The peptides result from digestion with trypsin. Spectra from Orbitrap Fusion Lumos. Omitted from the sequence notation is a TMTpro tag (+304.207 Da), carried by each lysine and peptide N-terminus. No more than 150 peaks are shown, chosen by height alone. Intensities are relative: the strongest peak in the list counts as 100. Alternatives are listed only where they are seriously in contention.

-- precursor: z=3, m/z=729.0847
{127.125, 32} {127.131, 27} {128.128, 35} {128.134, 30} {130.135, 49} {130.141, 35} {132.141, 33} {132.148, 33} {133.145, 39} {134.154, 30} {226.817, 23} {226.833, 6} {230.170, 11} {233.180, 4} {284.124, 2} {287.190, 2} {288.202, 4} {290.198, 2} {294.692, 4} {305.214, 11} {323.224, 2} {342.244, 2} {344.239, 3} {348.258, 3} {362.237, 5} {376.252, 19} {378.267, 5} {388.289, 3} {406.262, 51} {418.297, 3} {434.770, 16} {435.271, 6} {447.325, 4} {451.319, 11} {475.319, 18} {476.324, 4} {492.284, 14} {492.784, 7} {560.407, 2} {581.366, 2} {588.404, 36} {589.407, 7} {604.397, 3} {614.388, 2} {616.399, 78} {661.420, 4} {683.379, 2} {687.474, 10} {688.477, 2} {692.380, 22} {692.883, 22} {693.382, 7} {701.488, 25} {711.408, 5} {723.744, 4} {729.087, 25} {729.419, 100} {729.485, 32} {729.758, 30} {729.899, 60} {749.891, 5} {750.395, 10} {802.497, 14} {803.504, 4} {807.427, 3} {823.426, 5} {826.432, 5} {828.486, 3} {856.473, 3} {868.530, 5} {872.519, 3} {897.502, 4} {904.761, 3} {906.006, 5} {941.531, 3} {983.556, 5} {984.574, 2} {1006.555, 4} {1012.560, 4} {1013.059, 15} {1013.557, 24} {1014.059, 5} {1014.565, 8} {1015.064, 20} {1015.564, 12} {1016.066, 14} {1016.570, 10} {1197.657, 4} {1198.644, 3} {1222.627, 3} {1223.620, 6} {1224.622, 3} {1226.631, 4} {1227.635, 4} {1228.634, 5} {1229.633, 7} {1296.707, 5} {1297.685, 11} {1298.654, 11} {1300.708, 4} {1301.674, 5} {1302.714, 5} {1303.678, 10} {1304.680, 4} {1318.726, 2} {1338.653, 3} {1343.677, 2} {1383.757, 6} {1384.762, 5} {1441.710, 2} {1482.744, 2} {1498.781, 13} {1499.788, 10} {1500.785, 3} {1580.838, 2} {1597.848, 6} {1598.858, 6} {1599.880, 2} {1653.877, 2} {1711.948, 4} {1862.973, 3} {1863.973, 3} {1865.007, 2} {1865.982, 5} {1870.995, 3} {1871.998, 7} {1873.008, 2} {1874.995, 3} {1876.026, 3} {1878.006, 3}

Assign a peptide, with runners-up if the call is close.
AVLVDSVVDDKFNR (secure, 99%)

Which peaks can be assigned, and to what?
127.125 reporter ion; 127.131 reporter ion; 128.128 reporter ion; 128.134 reporter ion; 130.135 reporter ion; 130.141 reporter ion; 132.141 reporter ion; 132.148 reporter ion; 133.145 reporter ion; 134.154 reporter ion; 305.214 intact tag; 348.258 a1; 376.252 b1; 434.770 y4++; 435.271 y4++ isotope; 447.325 a2; 475.319 b2; 476.324 b2 isotope; 492.284 y5++; 492.784 y5++ isotope; 560.407 a3; 588.404 b3; 589.407 b3 isotope; 683.379 y9-H2O++; 687.474 b4; 688.477 b4 isotope; 692.380 y9++; 692.883 y9++ isotope; 693.382 y9++ 2nd isotope; 729.087 prec+++; 749.891 y10++; 802.497 b5; 803.504 b5 isotope; 868.530 y4; 983.556 y5; 1197.657 y7; 1296.707 y8; 1383.757 y9; 1384.762 y9 isotope; 1498.781 y10; 1499.788 y10 isotope; 1500.785 y10 2nd isotope; 1580.838 y11-NH3; 1597.848 y11; 1598.858 y11 isotope

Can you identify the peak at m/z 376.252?
The peak at m/z 376.252 is b1: the first residue (A), charge 1+.